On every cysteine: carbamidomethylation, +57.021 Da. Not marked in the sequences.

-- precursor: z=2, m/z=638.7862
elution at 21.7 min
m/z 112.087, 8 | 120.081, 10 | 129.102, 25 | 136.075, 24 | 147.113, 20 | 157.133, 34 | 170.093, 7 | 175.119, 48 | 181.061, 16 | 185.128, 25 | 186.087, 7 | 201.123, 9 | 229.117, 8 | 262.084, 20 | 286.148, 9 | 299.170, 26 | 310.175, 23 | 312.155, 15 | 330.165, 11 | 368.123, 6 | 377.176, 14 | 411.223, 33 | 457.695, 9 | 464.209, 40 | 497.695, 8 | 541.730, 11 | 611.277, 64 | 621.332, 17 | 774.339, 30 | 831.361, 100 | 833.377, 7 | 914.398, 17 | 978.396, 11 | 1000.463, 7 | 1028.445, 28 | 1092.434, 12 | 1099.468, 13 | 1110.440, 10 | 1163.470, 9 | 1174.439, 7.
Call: IANM(+15.99)GYFSSDR
How sure: 0.99
Calculated mass: 1275.5554 Da; Error: +1.9 ppm; Share of listed intensity explained: 66%; Bonds covered: 9 of 10; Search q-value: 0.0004; Precursor neutral mass: 1275.558 Da; Peptide ends: one end was not made by the enzyme
Peak identities:
112.09 imm(R-NH3)
120.08 imm(F)
136.08 imm(Y)
157.13 a2
175.12 y1
185.13 b2
186.09 internal AN
262.08 internal NM(+15.99)
299.17 b3
377.18 y3
464.21 y4
611.28 y5
774.34 y6
831.36 y7
914.40 y8-CH4SO
978.40 y8
1028.45 y9-CH4SO
1092.43 y9
1163.47 y10

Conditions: Digestion enzyme: trypsin. Recorded with HCD fragmentation (instrument: Q Exactive).